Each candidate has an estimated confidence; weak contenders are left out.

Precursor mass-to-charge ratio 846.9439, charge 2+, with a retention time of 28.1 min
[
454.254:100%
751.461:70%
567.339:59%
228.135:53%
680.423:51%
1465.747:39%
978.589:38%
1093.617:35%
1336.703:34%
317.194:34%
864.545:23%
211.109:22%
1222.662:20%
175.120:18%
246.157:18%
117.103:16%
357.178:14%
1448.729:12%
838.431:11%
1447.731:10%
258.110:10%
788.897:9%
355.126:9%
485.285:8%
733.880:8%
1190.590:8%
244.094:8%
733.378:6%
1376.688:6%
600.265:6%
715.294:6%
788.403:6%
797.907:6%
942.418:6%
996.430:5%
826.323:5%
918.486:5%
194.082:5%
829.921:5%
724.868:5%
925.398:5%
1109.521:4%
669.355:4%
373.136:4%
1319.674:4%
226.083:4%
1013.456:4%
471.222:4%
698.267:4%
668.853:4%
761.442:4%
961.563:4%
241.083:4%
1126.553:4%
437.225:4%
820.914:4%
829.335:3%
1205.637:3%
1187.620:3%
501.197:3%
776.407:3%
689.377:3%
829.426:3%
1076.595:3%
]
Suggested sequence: VQENEDNLALIHAAR
Confidence: 99%
Also possible: none in contention
Molecular formula: C71H117N23O25
Calculated mass: 1691.8591 Da
Error: +8.4 ppm
Matched intensity: 91%
Bonds covered: 13 of 14
Protein's organism: Homo sapiens
Neutral mass: 1691.873 Da
Marked peaks: 175.120 = y1, 246.157 = y2, 317.194 = y3, 454.254 = y4, 567.339 = y5, 680.423 = y6, 751.461 = y7, 864.545 = y8, 978.589 = y9, 1093.617 = y10, 1222.662 = y11, 1336.703 = y12, 668.853 = y12++, 1465.747 = y13, 733.378 = y13++, 228.135 = b2, 357.178 = b3, 471.222 = b4, 600.265 = b5, 715.294 = b6, 829.335 = b7, 942.418 = b8, 1013.456 = b9, 1126.553 = b10, 1376.688 = b12, 1447.731 = b13, 437.225 = y4-NH3, 961.563 = y9-NH3, 1076.595 = y10-NH3, 1205.637 = y11-NH3, 1319.674 = y12-NH3, 1448.729 = y13-NH3, 724.868 = y13-NH3++, 788.403 = y14-H2O++, 788.897 = y14-NH3++, 211.109 = b2-NH3, 698.267 = b6-NH3, 925.398 = b8-NH3, 996.430 = b9-NH3, 1109.521 = b10-NH3, 838.431 = parent-NH3++, 226.083 = int EN-H2O, 244.094 = int EN, 258.110 = int QE, 355.126 = int ENE-H2O, 373.136 = int ENE, 501.197 = int QENE, 669.355 = y12++ iso1, 733.880 = y13++ iso1

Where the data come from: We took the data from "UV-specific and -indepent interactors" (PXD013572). Taxon: Homo sapiens. Experimental condition: strain: U2OS Flp-In/T-REx; material: cells, chromatin-enriched fraction; treatment: UV-C irradiation; dose: 20 J/m2; time: 1 h after UV; medium: DMEM with 10% fetal bovine serum. Proteins were subjected to digestion with trypsin. The instrument was Q Exactive, and the fragmentation method was HCD.